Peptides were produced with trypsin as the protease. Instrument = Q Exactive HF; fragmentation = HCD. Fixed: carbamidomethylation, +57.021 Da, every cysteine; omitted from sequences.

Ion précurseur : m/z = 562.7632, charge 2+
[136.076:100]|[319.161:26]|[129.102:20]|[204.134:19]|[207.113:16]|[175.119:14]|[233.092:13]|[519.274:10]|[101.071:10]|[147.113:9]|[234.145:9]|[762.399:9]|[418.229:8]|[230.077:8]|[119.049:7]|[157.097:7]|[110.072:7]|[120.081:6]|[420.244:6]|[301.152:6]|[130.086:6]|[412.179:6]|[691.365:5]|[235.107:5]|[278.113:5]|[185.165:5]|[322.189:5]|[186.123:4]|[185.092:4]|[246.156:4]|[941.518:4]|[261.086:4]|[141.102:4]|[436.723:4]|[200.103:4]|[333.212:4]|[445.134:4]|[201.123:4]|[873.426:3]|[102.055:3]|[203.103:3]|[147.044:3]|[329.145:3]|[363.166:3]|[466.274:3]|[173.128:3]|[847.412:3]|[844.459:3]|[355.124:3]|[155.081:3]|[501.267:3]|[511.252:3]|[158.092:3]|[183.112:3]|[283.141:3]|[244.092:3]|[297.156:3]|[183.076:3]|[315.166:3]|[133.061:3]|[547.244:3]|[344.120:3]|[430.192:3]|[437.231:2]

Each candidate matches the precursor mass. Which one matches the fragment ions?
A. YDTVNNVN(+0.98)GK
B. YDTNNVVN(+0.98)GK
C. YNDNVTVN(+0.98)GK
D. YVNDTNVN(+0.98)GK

C fits best. Ion matches (b and y): 4 for A, 4 for B, 7 for C and 4 for D.

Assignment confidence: 99%
Ion assignments: y1-H2O+ at 129.102 | y1-NH3+ at 130.086 | imm(Y) at 136.076 | y1+ at 147.113 | int VT-CO at 173.128 | int VT-H2O at 183.112 | y2-H2O+ at 186.123 | int VT at 201.123 | y2+ at 204.134 | int ND at 230.077 | b2-NH3+ at 261.086 | b2+ at 278.113 | int NVT-H2O at 297.156 | y3-H2O+ at 301.152 | int NVT at 315.166 | y3+ at 319.161 | int DNV at 329.145 | int NDN at 344.120 | y4+ at 418.229 | int DNVT at 430.192 | y5-H2O+ at 501.267 | y5+ at 519.274 | y8+ at 847.412